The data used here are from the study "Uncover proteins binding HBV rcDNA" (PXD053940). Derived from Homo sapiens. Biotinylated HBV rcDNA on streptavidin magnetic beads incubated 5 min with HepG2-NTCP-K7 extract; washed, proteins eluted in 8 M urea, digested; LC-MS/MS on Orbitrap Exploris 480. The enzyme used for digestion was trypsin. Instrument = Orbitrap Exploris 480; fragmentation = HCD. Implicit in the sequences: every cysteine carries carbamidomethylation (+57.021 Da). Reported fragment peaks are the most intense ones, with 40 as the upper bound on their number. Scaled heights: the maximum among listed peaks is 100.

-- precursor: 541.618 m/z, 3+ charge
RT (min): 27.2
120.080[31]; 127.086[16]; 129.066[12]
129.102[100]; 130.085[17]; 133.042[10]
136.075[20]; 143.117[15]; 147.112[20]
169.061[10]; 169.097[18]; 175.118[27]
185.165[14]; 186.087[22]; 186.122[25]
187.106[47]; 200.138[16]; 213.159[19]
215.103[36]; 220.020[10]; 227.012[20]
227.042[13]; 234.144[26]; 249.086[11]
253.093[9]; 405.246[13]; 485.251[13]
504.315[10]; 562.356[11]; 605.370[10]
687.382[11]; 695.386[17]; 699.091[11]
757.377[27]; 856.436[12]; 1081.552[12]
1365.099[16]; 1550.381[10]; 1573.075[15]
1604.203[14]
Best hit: VDVGKDQEFTVK(+43.01)SK - 40% or other - 60%
Precursor neutral mass: 1621.832 Da
Peaks accounted for:
y1-H2O	129.102
a2	187.106
b2	215.103
immonium F	120.080
y2	234.144
y1	147.112
y1-NH3	130.085
y3	405.246
y4	504.315
y5	605.370